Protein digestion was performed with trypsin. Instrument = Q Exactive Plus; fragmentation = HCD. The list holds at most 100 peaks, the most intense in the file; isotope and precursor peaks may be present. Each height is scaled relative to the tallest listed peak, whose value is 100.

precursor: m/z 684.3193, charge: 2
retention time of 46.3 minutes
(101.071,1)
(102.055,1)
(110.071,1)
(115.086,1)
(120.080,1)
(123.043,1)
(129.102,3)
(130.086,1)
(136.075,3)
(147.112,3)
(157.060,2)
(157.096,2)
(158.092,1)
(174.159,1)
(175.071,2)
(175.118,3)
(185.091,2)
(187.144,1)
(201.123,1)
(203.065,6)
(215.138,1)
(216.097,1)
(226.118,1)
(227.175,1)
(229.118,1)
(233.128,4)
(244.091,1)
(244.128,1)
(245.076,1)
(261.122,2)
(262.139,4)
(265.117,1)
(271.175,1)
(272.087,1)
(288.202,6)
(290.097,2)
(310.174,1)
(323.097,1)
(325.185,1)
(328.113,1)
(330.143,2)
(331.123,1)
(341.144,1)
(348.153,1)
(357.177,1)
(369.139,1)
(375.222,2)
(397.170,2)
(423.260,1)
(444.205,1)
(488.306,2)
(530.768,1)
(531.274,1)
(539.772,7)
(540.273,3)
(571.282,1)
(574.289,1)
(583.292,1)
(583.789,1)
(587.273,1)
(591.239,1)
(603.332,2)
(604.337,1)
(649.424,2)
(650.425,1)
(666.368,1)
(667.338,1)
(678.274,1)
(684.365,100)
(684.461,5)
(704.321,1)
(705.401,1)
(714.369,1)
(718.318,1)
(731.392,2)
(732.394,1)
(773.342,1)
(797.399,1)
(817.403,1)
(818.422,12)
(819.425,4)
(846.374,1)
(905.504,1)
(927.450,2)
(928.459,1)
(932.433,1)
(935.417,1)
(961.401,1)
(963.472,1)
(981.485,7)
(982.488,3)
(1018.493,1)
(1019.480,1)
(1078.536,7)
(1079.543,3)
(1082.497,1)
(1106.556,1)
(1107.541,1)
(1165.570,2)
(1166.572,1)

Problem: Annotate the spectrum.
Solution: 818.422 y7; 981.485 y8; 1078.536 y9; 539.772 y9^2; 203.065 b2; 262.139 y2; 819.425 y7 M+1; 233.128 internal PY-28; 129.102 y1-18; 540.273 y9^2 M+1; 1079.543 y9 M+1; 136.075 imm(Y); 147.112 y1; 982.488 y8 M+1; 488.306 y4; 603.332 y5; 175.071 a2; 731.392 y6; 375.222 y3; 290.097 b3; 261.122 internal PY; 157.096 internal SP-28; 330.143 internal SPY-18; 185.091 internal SP; 1165.570 y10; 583.292 y10^2; 604.337 y5 M+1; 130.086 y1-17; 591.239 internal PYSQD; 348.153 internal SPY; 444.205 internal SQDL; 244.091 internal QD; 704.321 internal PYSQDL; 714.369 y6-17; 272.087 b3-18; 369.139 b4-18; 1166.572 y10 M+1; 227.175 internal LI; 101.071 imm(Q); 530.768 y9-18^2; 531.274 y9-18^2 M+1; 732.394 y6 M+1; 583.789 y10^2 M+1; 331.123 internal SQD; 229.118 internal DL; 216.097 internal SQ; 244.128 y2-18; 201.123 internal DL-28; 963.472 y8-18; 357.177 internal QDL

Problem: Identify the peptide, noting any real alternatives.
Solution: SDSPYSQDLIDK
Match confidence: 99%